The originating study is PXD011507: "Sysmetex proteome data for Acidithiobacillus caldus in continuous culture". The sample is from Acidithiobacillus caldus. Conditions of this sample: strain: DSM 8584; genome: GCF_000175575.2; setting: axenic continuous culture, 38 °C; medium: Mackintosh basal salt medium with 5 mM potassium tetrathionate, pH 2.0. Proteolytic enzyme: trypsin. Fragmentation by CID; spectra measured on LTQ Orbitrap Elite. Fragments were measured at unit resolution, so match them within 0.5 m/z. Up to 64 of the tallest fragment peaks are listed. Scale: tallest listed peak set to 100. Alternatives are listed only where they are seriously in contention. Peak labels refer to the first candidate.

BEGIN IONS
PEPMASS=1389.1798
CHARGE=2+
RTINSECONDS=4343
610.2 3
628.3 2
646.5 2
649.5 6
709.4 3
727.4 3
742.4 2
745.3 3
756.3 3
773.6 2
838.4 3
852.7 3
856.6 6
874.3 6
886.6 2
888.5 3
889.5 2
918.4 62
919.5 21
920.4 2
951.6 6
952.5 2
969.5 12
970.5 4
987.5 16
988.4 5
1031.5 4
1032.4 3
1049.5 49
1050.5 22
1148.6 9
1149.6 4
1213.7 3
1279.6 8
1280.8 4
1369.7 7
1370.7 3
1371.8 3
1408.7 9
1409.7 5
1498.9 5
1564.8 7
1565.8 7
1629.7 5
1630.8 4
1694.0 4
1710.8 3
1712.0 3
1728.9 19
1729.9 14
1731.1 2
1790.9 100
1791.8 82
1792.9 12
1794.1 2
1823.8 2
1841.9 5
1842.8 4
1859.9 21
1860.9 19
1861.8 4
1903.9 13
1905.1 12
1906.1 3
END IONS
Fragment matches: b7-H2O = 628.3, b8-H2O = 727.4, b8 = 745.3, y15-H2O^2 = 838.4, b9 = 874.3, y8 = 918.4, y8 13C = 919.5, b10-H2O = 969.5, b10 = 987.5, b10 13C = 988.4, y9-H2O = 1031.5, y9 = 1049.5, y9 13C = 1050.5, y10 = 1148.6, y10 13C = 1149.6, b12 = 1213.7, y11 = 1279.6, y11 13C = 1280.8, b14 = 1369.7, b14 13C = 1370.7, y12 = 1408.7, y12 13C = 1409.7, y14 = 1564.8, y14 13C = 1565.8, b16 = 1629.7, b16 13C = 1630.8, b17-H2O = 1710.8, b17-H2O 13C = 1712.0, b17 = 1728.9, b17 13C = 1729.9, y16 = 1790.9, y16 13C = 1791.8, b18-H2O = 1841.9, b18-H2O 13C = 1842.8, b18 = 1859.9, b18 13C = 1860.9, y17 = 1903.9, y17 13C = 1905.1
ID: TTDVTGAVELPEGVEMVMPGDNIQFK
Reliability: 0.90
Chemical formula: C120H193N29O42S2; Precursor error: +5.4 ppm; Backbone bonds with an ion: 9 of 25; Order taken from the database: T1-V8, P11-E12, G13-V14, P19-K26